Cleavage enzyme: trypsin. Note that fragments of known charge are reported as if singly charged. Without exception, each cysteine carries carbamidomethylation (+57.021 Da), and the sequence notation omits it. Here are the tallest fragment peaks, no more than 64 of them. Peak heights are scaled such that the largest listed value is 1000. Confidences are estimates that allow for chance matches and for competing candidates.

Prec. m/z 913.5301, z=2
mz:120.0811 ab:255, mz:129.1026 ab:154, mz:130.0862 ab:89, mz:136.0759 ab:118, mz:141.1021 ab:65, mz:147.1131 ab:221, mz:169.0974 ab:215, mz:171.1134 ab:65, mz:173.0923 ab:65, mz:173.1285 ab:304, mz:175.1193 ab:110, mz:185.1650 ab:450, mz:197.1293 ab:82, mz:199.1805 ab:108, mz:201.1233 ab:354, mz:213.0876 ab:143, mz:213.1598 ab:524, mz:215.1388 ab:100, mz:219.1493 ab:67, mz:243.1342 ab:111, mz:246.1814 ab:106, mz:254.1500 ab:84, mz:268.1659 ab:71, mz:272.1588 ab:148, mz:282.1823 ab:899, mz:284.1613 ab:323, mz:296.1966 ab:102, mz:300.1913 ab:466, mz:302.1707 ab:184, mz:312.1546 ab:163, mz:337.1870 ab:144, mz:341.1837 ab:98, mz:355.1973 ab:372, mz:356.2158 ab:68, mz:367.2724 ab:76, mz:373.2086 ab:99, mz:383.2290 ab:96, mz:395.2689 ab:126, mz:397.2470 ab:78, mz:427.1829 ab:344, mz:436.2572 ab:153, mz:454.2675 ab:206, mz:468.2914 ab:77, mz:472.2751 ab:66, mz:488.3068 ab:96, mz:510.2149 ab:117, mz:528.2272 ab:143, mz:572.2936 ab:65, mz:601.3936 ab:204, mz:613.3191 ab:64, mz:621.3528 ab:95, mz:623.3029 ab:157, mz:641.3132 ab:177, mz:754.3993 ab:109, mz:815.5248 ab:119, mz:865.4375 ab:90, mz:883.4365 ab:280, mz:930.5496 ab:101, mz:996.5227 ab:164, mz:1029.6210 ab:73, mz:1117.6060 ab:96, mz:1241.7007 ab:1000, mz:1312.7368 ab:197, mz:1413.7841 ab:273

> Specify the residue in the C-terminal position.
K, lysine.

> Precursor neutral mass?
In daltons, 1825.046, from (m/z − 1.00728) × 2.

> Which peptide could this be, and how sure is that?
1. VLSITAPDVDTILEIVK (0.99)

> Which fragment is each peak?
129.1026 = y1-H2O, 130.0862 = y1-NH3, 141.1021 = int(AP-CO), 147.1131 = y1, 169.0974 = int(AP), 173.0923 = int(TA), 173.1285 = int(LS-CO), 185.1650 = a2, 197.1293 = int(IT-H2O), 201.1233 = int(LS), 213.0876 = int(PD), 213.1598 = b2, 215.1388 = int(IT), 243.1342 = int(LE), 246.1814 = y2, 282.1823 = b3-H2O, 284.1613 = int(SIT-H2O), 300.1913 = b3, 302.1707 = int(SIT), 312.1546 = int(PDV), 356.2158 = int(ILE), 373.2086 = int(SITA), 383.2290 = int(ITAP), 395.2689 = b4-H2O, 427.1829 = int(PDVD), 488.3068 = y4, 528.2272 = int(PDVDT), 601.3936 = y5, 621.3528 = y11²⁺, 641.3132 = int(PDVDTI), 815.5248 = y7, 930.5496 = y8, 1029.6210 = y9, 1241.7007 = y11, 1312.7368 = y12, 1413.7841 = y13

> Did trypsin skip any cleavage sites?
Count: 0.